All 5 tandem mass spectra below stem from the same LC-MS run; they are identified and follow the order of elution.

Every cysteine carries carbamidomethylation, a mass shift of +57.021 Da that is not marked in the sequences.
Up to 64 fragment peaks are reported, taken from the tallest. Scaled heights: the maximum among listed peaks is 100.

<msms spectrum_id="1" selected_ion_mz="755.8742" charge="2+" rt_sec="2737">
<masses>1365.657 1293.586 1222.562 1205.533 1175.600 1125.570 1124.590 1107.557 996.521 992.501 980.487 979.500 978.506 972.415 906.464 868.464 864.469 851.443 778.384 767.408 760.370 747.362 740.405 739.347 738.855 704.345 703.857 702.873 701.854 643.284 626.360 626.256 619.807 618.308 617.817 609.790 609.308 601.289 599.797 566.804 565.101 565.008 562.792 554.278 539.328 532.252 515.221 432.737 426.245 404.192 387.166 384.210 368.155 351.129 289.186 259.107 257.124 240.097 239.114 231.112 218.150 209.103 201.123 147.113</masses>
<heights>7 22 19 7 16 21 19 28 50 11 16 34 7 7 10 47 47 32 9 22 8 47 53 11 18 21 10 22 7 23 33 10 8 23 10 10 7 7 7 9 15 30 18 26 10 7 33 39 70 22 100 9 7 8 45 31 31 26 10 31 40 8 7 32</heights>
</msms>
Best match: [-17.0265]-QFQQQQNSIHAAK - 99%
Share of listed intensity explained: 69%; From protein: Zinc finger CCCH domain-containing protein 14 (ZC3H14, Q6PJT7); Residues: 233-245; Neutral mass: 1509.734 Da; Residues whose order the peaks leave open: Q1-F2
Marked peaks:
387.17 b3
426.25 y4
740.41 y7
996.52 y9
868.46 y8
747.36 precursor-17^2+
289.19 y3
218.15 y2
979.50 y9-17
626.36 y6
515.22 b4
147.11 y1
851.44 y8-17
231.11 a2
259.11 b2
257.12 int QQ
1107.56 y10-17
554.28 y10-17^2+
618.31 y11-17^2+
643.28 b5
1293.59 b11
404.19 int FQQ
1222.56 b10
1124.59 y10
562.79 y10^2+
617.82 y11-18^2+
539.33 y5
626.26 b5-17
209.10 int HA
532.25 int FQQQ
978.51 y9-18
201.12 y2-17
1205.53 b10-17
972.42 b8

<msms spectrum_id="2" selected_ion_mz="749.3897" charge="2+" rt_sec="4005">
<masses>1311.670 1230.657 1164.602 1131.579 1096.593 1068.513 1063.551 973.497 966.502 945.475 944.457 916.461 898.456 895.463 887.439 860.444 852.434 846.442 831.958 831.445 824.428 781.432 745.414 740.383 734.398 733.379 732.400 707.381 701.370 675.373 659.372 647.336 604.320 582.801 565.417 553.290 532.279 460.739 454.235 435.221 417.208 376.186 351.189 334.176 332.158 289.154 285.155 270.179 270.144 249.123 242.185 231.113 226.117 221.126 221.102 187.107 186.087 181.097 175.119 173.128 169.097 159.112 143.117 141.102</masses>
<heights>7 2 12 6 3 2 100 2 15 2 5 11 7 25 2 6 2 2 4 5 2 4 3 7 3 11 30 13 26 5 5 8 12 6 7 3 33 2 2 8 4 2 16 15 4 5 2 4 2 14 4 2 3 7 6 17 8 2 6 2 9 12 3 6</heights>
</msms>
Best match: SVFTPAYGSVTNVR - 99%
Share of listed intensity explained: 62%; Neutral mass: 1496.765 Da; Residues whose order the peaks leave open: S1-V2, S9-V13
Marked peaks:
1063.55 y10
532.28 b5
732.40 y7
895.46 y8
187.11 b2
334.18 b3
966.50 y9
249.12 int FT
159.11 a2
1164.60 y11
169.10 b2-18
435.22 b4
647.34 y12-18^2+
221.13 int FT-28
1311.67 y12
740.38 precursor-18^2+
175.12 y1
582.80 y11^2+
675.37 y6
332.16 int PAY
417.21 b4-18
270.14 int TPA
231.11 int FT-18

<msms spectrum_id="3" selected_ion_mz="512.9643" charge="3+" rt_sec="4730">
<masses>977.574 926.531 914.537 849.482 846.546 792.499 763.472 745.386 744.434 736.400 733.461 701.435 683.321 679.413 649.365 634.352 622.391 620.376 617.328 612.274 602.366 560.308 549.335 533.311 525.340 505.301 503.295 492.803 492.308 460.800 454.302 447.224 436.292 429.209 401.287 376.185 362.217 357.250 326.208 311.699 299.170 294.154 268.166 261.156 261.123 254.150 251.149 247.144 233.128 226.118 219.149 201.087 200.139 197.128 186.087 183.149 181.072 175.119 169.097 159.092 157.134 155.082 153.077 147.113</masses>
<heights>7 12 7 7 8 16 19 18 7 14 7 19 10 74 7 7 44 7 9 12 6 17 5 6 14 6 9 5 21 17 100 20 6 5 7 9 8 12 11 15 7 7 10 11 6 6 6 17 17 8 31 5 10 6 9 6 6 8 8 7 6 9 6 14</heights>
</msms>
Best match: FVEALGQIGPAPPLK - 99%
Share of listed intensity explained: 58%; From protein: Multifunctional protein CAD (CAD, P27708); Residues: 1436-1450; Neutral mass: 1535.871 Da; Residues whose order the peaks leave open: F1-V2, P13-L14
Marked peaks:
454.30 y4
679.41 y7
622.39 y6
219.15 a2
447.22 b4
745.39 b7
560.31 b5
247.14 b2
792.50 y8
311.70 y6^2+
147.11 y1
525.34 y5
357.25 y3
268.17 int IGP
186.09 int GQ
617.33 b6
376.19 b3
155.08 int GP
226.12 int GPA
169.10 int PA
977.57 y10
299.17 int LGQ
436.29 y4-18
429.21 b4-18
201.09 int EA

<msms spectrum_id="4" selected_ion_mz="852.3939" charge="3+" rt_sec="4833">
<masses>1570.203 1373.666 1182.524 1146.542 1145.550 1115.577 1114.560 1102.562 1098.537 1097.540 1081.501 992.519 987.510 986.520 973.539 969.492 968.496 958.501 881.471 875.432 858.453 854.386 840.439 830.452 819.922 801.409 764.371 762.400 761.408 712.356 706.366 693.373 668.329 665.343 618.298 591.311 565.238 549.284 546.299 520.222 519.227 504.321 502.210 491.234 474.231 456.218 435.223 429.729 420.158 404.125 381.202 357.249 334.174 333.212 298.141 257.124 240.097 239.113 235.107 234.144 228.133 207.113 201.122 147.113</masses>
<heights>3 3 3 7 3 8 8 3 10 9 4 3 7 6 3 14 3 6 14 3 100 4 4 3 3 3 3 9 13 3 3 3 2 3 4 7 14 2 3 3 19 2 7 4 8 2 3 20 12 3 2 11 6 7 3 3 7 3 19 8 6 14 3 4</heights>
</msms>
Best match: SFVTGVNCETSCVQQPPCFPLK - 99%
Share of listed intensity explained: 59%; From protein: Myeloperoxidase (MPO, P05164); Residues: 274-295; Neutral mass: 2554.160 Da; Residues whose order the peaks leave open: S1-F2, G5-V6, N7-S11, C12-V13, P17-C18, P20-L21
Marked peaks:
858.45 y7
429.73 y7^2+
235.11 b2
207.11 a2
969.49 y8-17
761.41 y6
357.25 y3
1098.54 y9-17 13C
1097.54 y9-17
1114.56 y9
474.23 b5-18
502.21 int PPCF
591.31 b6
986.52 y8
334.17 b3
228.13 int VQ
147.11 y1
257.12 int QQ
404.13 int NCE
1373.67 y11
1182.52 b11
435.22 b4
201.12 int VT
504.32 y4
381.20 y6^2+
549.28 y9-17^2+

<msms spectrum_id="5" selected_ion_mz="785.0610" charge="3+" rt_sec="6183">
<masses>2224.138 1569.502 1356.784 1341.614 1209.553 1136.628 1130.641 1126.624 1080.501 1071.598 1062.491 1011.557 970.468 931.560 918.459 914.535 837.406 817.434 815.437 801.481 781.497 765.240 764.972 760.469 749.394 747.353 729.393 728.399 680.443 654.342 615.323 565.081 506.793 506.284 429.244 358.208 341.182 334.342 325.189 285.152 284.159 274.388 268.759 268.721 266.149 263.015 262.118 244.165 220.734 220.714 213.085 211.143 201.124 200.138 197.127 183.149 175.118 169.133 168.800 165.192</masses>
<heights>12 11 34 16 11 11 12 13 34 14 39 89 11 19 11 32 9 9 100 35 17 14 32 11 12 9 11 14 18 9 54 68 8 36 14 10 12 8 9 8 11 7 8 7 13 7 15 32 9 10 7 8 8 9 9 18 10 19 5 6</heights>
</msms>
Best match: SPVGPYFSSGTFNPVSLWANPK at M+1 - 90%
Share of listed intensity explained: 48%; From protein: Branched-chain-amino-acid aminotransferase, cytosolic (BCAT1, P54687); Residues: 188-209; Neutral mass: 2352.161 Da (M+1 peak); Residues whose order the peaks leave open: S1-V3, P5-T11, F12-N13, P14-V15, P21-K22
Marked peaks:
815.44 y7
1011.56 y9
615.32 y5
1062.49 b11-18
506.28 y9^2+
1080.50 b11
244.17 y2
169.13 int PV-28
1341.61 b13
262.12 int FN
429.24 y4
728.40 y6
266.15 b3-18
341.18 b4
1209.55 b12-18
284.16 b3
358.21 y3
197.13 int PV
201.12 int SL

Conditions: Sample: Homo sapiens. Tandem mass spectra were obtained by HCD.